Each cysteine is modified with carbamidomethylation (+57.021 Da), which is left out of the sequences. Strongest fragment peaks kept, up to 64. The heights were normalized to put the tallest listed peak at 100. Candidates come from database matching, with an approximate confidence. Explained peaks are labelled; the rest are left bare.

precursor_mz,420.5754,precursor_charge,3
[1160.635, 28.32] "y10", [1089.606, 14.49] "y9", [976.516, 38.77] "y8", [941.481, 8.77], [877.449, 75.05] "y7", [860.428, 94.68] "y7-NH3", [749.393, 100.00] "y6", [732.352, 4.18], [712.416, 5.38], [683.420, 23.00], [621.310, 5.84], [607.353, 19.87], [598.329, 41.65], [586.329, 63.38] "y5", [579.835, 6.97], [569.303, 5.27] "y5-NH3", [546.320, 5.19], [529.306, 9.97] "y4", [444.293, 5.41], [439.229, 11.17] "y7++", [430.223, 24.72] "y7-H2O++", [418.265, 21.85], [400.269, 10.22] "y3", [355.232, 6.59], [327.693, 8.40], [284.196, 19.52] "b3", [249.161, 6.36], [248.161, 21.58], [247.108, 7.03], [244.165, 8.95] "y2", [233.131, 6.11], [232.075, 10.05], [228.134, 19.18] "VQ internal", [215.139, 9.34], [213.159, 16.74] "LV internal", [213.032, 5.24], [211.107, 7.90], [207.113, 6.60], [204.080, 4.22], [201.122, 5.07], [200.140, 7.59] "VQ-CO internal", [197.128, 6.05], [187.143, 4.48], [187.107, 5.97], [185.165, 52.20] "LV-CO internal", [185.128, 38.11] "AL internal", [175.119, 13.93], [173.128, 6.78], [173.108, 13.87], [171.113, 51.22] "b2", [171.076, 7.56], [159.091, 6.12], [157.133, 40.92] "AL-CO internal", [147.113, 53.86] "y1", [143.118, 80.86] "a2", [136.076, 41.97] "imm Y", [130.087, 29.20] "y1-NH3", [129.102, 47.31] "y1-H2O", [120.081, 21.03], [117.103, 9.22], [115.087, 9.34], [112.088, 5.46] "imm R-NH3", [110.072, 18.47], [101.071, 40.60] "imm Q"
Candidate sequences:
- VALVQYGERPK [99%]
Mods: none
Monoisotopic mass: 1258.7034 Da
Precursor error: +0.8 ppm
Share of listed intensity explained: 73%
Cleavages seen: 10 of 10
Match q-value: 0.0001
Protein: Uncharacterized protein col6a3 isoform X1 (col6a3, A0AC58GGD6)
Residues: 12049-12059
Protein's organism: Danio rerio

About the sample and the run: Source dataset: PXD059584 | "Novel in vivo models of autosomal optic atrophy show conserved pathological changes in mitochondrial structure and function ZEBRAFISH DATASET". The material is from Danio rerio. Conditions of this sample: material: larval heads. Proteins were subjected to digestion with trypsin. The experiment used Q Exactive as its mass spectrometer. These are deconvoluted peaks, so an ion of higher charge, the precursor included, can appear at its 1+ m/z.